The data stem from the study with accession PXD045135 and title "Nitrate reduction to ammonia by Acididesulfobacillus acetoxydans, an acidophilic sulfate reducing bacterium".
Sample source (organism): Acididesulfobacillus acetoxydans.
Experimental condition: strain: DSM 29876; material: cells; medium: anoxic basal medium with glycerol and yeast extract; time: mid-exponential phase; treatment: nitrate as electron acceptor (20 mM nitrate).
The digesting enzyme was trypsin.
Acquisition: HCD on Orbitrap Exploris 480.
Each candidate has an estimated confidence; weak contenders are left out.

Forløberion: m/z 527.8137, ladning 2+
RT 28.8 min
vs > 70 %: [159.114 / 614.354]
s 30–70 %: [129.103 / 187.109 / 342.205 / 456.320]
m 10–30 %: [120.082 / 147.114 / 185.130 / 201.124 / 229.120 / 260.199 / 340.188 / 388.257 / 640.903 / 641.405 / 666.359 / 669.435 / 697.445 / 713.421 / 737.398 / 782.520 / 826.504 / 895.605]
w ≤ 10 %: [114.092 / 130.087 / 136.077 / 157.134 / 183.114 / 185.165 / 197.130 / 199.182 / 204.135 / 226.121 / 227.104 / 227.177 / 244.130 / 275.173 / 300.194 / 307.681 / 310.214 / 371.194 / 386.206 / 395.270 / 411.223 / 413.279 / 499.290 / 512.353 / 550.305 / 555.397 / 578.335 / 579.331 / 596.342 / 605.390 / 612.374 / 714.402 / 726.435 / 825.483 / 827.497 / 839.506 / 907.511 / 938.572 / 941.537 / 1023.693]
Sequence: LDLVPELAGK - very strong, 99%
Calculated mass: 1053.6070 Da; Bonds covered: 8 of 9; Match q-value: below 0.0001; From protein: Valine--tRNA ligase (valS, A0A8S0XA20); Residues: 816-825; Precursor neutral mass: 1053.613 Da
Explained peaks: 129.103 y1-H2O+; 130.087 y1-NH3+; 147.114 y1+; 187.109 y2-NH3+; 201.124 a2+; 204.135 y2+; 229.120 b2+; 275.173 y3+; 307.681 y6++; 310.214 int(LVP); 340.188 int(PEL); 342.205 b3+; 371.194 int(ELAG); 388.257 y4+; 411.223 int(PELA); 499.290 y5-H2O+; 596.342 y6-H2O+; 614.354 y6+; 713.421 y7+; 826.504 y8+; 941.537 y9+
Another precursor seems to contribute: SVLAADKIINVPVLK [z=3] - 260.199 y2+; 300.194 b3+; 456.320 y4+; 669.435 y6+; 782.520 y7+; 895.605 y8+; 1023.693 y9+